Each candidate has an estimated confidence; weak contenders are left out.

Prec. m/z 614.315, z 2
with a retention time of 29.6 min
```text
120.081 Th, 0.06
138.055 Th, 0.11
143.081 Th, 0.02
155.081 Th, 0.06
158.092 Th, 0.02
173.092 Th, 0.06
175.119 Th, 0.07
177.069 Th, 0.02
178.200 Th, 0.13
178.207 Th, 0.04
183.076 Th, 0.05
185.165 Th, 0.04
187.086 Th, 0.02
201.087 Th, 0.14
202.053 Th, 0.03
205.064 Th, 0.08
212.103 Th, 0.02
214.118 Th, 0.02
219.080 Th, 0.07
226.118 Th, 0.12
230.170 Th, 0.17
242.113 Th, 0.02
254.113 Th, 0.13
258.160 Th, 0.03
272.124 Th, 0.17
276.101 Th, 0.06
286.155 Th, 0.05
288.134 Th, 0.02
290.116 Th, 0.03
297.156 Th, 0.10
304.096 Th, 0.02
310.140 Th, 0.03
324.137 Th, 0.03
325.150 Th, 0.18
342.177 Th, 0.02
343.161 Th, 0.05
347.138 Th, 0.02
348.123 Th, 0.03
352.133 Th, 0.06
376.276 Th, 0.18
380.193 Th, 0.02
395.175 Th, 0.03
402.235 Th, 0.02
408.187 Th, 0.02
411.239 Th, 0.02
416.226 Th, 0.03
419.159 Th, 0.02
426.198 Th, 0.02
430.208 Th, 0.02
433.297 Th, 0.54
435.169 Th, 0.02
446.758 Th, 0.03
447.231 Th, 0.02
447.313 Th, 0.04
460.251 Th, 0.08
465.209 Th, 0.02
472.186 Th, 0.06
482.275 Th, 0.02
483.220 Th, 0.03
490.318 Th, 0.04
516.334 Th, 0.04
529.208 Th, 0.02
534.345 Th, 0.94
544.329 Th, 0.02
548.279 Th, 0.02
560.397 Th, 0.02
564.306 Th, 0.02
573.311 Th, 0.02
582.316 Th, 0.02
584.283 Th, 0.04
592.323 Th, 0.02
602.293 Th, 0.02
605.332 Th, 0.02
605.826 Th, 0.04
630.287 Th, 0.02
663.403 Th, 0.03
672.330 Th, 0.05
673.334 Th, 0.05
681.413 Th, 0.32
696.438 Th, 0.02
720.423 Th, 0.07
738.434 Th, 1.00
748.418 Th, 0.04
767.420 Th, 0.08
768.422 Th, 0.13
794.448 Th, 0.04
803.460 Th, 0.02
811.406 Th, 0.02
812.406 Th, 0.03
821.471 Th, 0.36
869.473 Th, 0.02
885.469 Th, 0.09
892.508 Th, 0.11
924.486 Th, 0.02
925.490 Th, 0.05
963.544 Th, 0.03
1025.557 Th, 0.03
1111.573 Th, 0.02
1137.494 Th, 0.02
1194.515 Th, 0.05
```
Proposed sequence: EAAAM(ox)GFTGK(tmt)
Confidence in the match: confident, 99%
Mods: oxidation on M5 and a TMT 6/10/11-plex tag on K10
Backbone bonds with an ion: 8 of 9
Neutral mass: 1226.615 Da
Stretches of unproven order: E1-A2
Fragment matches:
| m/z | ion |
|---|---|
| 376.276 | y1 +K(tmt) |
| 433.297 | y2 +G |
| 534.345 | y3 +T |
| 681.413 | y4 +F |
| 738.434 | y5 +G |
| 885.469 | y6 +M(ox) |
| 201.087 | b2 +EA |
| 272.124 | b3 +A |
| 343.161 | b4 +A |
| 516.334 | y3-18 |
| 663.403 | y4-18 |
| 720.423 | y5-18 |
| 821.471 | y6-64 |
| 892.508 | y7-64 |
| 963.544 | y8-64 |
| 183.076 | b2-18 |
| 254.113 | b3-18 |
| 325.150 | b4-18 |
| 426.198 | b5-64 |
| 472.186 | b5-18 |
| 483.220 | b6-64 |
| 529.208 | b6-18 |
| 630.287 | b7-64 |
| 173.092 | a2 |
| 582.316 | p-64^2 |
| 143.081 | internal AA |
| 177.069 | internal M(ox)G-28 |
| 205.064 | internal M(ox)G |
| 214.118 | internal AAA |
| 219.080 | internal AM(ox) |
| 276.101 | internal AM(ox)G |
| 290.116 | internal AAM(ox) |
| 347.138 | internal AAM(ox)G |
| 352.133 | internal M(ox)GF |
| 120.081 | imm F |
| 230.170 | tag ion |

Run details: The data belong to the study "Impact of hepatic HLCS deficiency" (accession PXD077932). Sampled organism(s): Mus musculus. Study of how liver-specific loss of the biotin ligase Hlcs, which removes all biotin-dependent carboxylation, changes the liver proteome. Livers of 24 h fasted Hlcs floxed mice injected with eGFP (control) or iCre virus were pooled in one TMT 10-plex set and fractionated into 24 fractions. Proteolytic enzyme: trypsin. Data were collected with HCD fragmentation on Orbitrap Fusion Lumos.